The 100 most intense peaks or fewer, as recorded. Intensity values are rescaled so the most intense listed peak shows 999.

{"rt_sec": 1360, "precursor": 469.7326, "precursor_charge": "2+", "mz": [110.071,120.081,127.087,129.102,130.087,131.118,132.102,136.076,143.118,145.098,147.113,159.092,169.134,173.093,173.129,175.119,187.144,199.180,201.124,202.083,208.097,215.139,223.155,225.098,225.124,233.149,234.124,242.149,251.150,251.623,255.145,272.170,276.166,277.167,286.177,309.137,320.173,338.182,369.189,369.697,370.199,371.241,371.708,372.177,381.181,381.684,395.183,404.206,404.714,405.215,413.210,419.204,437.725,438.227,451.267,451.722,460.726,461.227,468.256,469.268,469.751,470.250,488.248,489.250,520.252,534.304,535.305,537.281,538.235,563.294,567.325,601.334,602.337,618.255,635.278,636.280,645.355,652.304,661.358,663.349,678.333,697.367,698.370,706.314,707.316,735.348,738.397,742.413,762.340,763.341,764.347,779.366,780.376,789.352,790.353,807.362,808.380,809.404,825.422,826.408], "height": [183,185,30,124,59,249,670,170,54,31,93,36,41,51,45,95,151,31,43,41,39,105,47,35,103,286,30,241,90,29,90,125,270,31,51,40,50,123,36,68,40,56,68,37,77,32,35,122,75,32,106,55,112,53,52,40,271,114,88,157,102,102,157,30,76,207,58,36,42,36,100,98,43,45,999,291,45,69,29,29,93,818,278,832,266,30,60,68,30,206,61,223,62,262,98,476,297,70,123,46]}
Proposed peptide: RDFTDATI
Probability correct: 99%
Lower-ranked matches: none in contention
Modifications: none | Calculated mass: 937.4505 Da | Error: +0.1 ppm | Intensity explained: 42% | Bonds covered: 5 of 7 | Observed mass: 937.451 Da | Residues the ladder does not order: R1-F3
What each peak is:
132.10: y1 +I
233.15: y2 +T
419.20: b3 +RDF
520.25: b4 +T
635.28: b5 +D
706.31: b6 +A
807.36: b7 +T
215.14: y2-18
286.18: y3-18
251.62: b4-18(2+)
618.26: b5-17
309.14: b5-18(2+)
789.35: b7-18
395.18: b7-18(2+)
779.37: a7
460.73: parent-18(2+)
120.08: F immonium
461.23: parent-18(2+) isotope
636.28: b5 isotope
707.32: b6 isotope
780.38: a7 isotope
790.35: b7-18 isotope

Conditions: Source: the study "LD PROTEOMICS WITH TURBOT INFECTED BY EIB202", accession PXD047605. The sample originates from Scophthalmus maximus. Experimental condition: material: liver lipid droplets; time: 48 hours post-injection; treatment: PBS injection (control). The proteins underwent trypsin digestion. Instrument and fragmentation method: Q Exactive HF, HCD.